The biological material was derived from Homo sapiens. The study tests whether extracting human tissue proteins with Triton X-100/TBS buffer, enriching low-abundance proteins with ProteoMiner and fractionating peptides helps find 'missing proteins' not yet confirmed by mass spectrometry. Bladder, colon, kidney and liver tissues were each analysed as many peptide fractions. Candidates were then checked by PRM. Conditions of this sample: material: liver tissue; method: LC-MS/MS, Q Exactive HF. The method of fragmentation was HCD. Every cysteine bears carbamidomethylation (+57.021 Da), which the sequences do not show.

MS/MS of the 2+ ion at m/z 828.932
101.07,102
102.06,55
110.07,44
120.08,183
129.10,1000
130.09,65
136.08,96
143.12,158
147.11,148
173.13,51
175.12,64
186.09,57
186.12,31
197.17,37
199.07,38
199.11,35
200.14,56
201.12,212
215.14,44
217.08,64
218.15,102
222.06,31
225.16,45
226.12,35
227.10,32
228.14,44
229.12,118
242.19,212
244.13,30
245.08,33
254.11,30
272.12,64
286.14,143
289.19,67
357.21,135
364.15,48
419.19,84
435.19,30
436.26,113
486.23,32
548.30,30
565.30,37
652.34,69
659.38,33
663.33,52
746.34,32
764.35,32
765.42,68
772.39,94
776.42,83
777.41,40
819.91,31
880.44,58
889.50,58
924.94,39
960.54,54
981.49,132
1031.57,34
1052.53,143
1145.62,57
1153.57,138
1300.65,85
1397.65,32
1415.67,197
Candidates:
1. LKDFTATDLSEFAAK 0.99
Theoretical neutral mass: 1655.8407 Da
Explained intensity: 70%
Taxon: Homo sapiens
Ion assignments: 129.10 (y1-H2O) | 201.12 (y2-NH3) | 242.19 (b2) | 1415.67 (y13) | 120.08 (immonium F) | 147.11 (y1) | 1052.53 (y10) | 1153.57 (y11) | 357.21 (b3) | 981.49 (y9) | 229.12 (internal-DL) | 436.26 (y4) | 218.15 (y2) | 772.39 (y14 2+) | 1300.65 (y12) | 419.19 (internal-EFAA) | 652.34 (y6) | 765.42 (y7) | 289.19 (y3) | 130.09 (y1-NH3) | 217.08 (internal-TD) | 880.44 (y8) | 200.14 (y2-H2O) | 102.06 (immonium E) | 364.15 (internal-DFT) | 225.16 (b2-NH3) | 777.41 (b7) | 199.07 (internal-TD-H2O) | 565.30 (y5) | 1397.65 (y13-H2O) | 435.19 (internal-DFTA) | 244.13 (internal-KD)